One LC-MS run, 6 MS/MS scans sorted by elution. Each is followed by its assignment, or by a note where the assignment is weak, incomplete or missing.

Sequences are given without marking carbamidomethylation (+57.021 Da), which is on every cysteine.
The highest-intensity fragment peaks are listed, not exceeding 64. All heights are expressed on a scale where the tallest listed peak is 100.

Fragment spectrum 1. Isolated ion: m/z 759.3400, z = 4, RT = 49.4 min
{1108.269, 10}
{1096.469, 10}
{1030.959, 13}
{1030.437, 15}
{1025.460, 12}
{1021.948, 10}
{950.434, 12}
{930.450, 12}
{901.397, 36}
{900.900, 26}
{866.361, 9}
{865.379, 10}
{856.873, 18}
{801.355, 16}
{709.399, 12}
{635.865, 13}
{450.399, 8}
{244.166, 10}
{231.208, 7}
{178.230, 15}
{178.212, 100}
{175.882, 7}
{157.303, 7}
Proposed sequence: MNK[GG]AGQVMCVAQGSGHTHSVGTVCCSR as its M+1 isotope (60%)
Marked peaks: y15^2 801.36; y16-NH3^2 856.87; y16^2 865.38; y17^2 900.90; y17^2 13C 901.40; y18^2 950.43; y19-NH3^2 1021.95; y9 1025.46; y19^2 1030.44

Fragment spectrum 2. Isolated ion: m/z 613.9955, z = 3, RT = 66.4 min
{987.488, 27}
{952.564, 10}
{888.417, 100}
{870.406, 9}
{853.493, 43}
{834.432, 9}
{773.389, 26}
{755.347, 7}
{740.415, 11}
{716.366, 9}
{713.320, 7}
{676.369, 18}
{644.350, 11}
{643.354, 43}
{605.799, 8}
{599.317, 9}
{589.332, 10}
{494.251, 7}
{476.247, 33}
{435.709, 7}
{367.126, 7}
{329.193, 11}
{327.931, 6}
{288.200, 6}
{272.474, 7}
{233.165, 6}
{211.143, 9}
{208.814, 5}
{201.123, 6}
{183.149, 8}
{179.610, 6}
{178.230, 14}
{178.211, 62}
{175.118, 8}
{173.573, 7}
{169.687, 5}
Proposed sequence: TK[GG]WIPLVN[Deamidated]GGTTQGPR (90%)
Chemical formula: C81H130N24O25
Monoisotopic mass: 1838.9639 Da
Order not fixed by the main ion series: T1-I4, G10-Q13, G14-P15
Marked peaks: y1 175.12; int IP-CO 183.15; int IP 211.14; y3 329.19; y9-H2O^2 435.71; y10^2 494.25; y12^2 599.32; b4 643.35; y7 716.37; b5 740.42; y8 773.39; b6 853.49; y9-H2O 870.41; y9 888.42; b7 952.56; y10 987.49

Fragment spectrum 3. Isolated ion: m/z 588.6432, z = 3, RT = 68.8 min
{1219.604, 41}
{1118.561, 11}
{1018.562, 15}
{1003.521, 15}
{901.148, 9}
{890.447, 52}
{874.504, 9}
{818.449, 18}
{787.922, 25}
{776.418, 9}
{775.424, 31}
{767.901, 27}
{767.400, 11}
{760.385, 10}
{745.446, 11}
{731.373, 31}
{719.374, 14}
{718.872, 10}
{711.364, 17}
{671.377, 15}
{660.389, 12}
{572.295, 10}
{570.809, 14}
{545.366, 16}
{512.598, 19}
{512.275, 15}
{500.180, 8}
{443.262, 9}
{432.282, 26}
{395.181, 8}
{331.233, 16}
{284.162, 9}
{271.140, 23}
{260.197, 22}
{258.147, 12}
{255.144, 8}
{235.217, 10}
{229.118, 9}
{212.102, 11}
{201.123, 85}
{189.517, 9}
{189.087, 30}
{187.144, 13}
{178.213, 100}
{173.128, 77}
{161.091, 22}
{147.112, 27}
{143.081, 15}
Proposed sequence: STIK[GG]TDLDDDITALK as its M+1 isotope (99%)
Chemical formula: C74H127N19O30
Monoisotopic mass: 1761.8996 Da
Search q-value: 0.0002
Order not fixed by the main ion series: S1-T2
Marked peaks: y1 147.11; a2 161.09; b2 189.09; y2 260.20; b3-H2O 284.16; y3 331.23; y4 432.28; y5 545.37; y6 660.39; y12^2 731.37; b6 760.39; y7 775.42; y13^2 787.92; y8 890.45; y9 1003.52; y10 1118.56; y11 1219.60

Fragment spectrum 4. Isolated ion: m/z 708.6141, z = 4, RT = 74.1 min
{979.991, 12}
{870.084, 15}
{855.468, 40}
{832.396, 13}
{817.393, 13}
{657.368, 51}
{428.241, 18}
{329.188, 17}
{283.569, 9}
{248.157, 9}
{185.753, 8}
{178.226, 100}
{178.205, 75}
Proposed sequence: QDVIEVIEK[GG]AHNNELEPTPGNTLR as its M+1 isotope (60%)
Marked peaks: y6^2 329.19; y8^2 428.24; y6 657.37; y8 855.47; b16-NH3^2 979.99

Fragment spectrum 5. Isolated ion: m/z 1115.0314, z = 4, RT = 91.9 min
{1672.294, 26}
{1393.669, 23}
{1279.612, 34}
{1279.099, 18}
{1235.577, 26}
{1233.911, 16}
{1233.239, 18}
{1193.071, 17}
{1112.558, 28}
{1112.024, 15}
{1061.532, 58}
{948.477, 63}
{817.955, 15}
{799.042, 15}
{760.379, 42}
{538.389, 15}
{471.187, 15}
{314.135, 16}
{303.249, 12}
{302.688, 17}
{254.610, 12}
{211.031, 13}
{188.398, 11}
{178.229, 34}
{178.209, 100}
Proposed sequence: K[GG]CMLLPWAPTDMLDLSSCTPEPPAEHYQAILEENKEK as its M+1 isotope (60%)
Marked peaks: int PTD 314.14; b5 760.38; y16^2 948.48; y18^2 1061.53; y21^2 1235.58; y22^2 1279.10

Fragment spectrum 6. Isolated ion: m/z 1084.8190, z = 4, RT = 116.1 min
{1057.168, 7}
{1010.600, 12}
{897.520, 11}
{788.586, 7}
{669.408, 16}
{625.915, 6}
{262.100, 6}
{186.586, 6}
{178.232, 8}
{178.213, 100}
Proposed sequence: FDDLENLNSLAK[GG]TSLDLGMIPNDVQGPSLLIDLPVVAQR as its M+1 isotope (55%)
Marked peaks: y6 669.41; y8 897.52; y9 1010.60

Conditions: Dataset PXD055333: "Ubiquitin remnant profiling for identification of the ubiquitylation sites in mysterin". The biological material was derived from Homo sapiens. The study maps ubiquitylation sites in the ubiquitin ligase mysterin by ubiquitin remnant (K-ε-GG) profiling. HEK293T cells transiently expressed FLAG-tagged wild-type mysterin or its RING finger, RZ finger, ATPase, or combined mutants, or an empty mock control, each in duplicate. Proteins were proteolysed with trypsin. Mass spectrometer: Orbitrap Fusion Lumos. Fragmentation method: HCD.